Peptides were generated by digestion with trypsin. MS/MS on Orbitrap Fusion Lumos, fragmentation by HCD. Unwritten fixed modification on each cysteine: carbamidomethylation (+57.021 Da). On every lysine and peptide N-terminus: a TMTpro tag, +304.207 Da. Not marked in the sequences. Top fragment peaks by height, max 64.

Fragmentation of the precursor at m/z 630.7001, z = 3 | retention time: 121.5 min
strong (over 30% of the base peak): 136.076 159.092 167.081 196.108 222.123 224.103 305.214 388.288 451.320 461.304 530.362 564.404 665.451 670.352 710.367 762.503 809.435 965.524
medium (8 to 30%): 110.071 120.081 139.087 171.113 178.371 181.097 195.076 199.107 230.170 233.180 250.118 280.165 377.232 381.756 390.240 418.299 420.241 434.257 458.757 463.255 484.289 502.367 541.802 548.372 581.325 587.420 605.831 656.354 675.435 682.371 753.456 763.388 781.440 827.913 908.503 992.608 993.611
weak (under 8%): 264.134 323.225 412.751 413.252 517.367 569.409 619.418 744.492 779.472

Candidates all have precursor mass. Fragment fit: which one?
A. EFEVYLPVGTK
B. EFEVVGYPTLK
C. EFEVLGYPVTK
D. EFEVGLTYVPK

Option B, EFEVVGYPTLK. Matches among the b and y ions: 5 for A, 11 for B, 5 for C and 6 for D.

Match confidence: 99%
Fragment ions:
305.214	cleaved tag
710.367	b3
451.320	y1
809.435	b4
136.076	immonium Y
762.503	y4
965.524	b6
564.404	y2
665.451	y3
120.081	immonium F
434.257	b1
381.756	y4++
908.503	b5
581.325	b2
781.440	a4
682.371	a3
744.492	y4-H2O